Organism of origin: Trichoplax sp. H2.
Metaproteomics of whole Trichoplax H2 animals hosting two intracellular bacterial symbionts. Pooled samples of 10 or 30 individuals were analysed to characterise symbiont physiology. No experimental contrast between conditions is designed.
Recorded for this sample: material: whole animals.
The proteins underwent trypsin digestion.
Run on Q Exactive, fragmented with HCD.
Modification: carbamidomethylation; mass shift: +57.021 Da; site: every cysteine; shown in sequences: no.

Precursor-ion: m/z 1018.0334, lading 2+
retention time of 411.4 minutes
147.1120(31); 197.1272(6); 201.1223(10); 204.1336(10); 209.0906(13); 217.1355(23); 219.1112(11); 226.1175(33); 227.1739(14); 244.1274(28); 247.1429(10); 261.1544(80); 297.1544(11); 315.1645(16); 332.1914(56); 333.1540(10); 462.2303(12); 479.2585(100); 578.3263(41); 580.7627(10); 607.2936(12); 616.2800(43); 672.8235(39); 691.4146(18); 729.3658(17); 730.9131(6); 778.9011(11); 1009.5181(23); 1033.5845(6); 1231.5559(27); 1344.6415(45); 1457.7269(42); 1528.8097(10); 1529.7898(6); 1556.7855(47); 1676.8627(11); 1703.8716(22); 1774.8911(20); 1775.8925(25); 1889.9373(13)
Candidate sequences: {"MLSEDELRDAALLVFANK": 0.90}
Mods: none; Formula: C89H147N23O29S; Calculated monoisotopic mass: 2034.0456 Da; Backbone bonds with an ion: 8 of 17; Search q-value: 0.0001; Residues the ladder does not order: M1-A10
Peak assignments: y1 +K at 147.1120; y2 +N at 261.1544; y3 +A at 332.1914; y4 +F at 479.2585; y5 +V at 578.3263; y6 +L at 691.4146; b10(2+) at 580.7627; b11 +A at 1231.5559; b11(2+) at 616.2800; b12 +L at 1344.6415; b12(2+) at 672.8235; b13 +L at 1457.7269; b13(2+) at 729.3658; b14 +V at 1556.7855; b14(2+) at 778.9011; b15 +F at 1703.8716; b16 +A at 1774.8911; y2-NH3 at 244.1274; y3-NH3 at 315.1645; y4-NH3 at 462.2303; a2 at 217.1355; parent-NH3(2+) at 1009.5181; internal LS at 201.1223; internal FA at 219.1112; internal LL at 227.1739; internal VF at 247.1429; internal FAN at 333.1540; b16 iso1 at 1775.8925